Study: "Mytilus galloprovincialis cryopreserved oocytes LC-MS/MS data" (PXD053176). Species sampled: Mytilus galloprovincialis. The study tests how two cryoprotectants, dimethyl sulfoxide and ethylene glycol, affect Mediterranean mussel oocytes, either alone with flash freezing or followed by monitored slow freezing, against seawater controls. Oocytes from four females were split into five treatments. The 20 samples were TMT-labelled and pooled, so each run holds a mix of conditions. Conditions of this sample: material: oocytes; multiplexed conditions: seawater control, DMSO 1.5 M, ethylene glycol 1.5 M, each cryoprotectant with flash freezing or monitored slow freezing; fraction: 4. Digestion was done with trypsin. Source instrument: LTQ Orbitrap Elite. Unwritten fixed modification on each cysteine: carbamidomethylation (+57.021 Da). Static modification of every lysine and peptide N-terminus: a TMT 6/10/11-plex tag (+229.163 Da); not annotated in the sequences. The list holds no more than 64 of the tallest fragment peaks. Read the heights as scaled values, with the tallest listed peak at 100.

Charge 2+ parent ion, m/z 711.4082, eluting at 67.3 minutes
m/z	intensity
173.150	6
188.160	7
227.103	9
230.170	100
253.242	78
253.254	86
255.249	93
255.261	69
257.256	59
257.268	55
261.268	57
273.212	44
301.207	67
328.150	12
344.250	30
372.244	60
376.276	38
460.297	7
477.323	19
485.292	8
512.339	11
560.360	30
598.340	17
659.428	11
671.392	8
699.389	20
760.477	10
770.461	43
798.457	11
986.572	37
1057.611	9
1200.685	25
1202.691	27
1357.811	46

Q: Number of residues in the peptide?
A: Residue count: 9.

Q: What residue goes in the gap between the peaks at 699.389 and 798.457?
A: Delta = 99.068; match: valine (V) (residue mass 99.068).

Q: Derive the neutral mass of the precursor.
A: M = (m/z − 1.00728) × 2 = 1420.802 Da.

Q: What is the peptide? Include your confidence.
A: AAPETVM[+15.9949]TK
Posterior probability: 99%
Also possible: none

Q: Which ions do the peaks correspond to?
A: 230.170 cleaved tag | 273.212 a1 | 301.207 b1 | 328.150 int PET | 344.250 a2 | 372.244 b2 | 376.276 y1 | 460.297 y2-NH3 | 477.323 y2 | 560.360 y3-CH4SO | 598.340 b4 | 659.428 y4-CH4SO | 671.392 a5 | 699.389 b5 | 760.477 y5-CH4SO | 770.461 a6 | 798.457 b6 | 986.572 y7-CH4SO | 1057.611 y8-CH4SO

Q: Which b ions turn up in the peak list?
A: b1, b2, b4, b5 and b6.

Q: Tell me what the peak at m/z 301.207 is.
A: The peak at m/z 301.207 is assigned to b1, which represents the first residue (A), charge 1+.

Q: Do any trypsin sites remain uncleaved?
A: No, none.

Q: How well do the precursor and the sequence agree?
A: By calculation the m/z is 711.4073, which means an error of +1.2 ppm.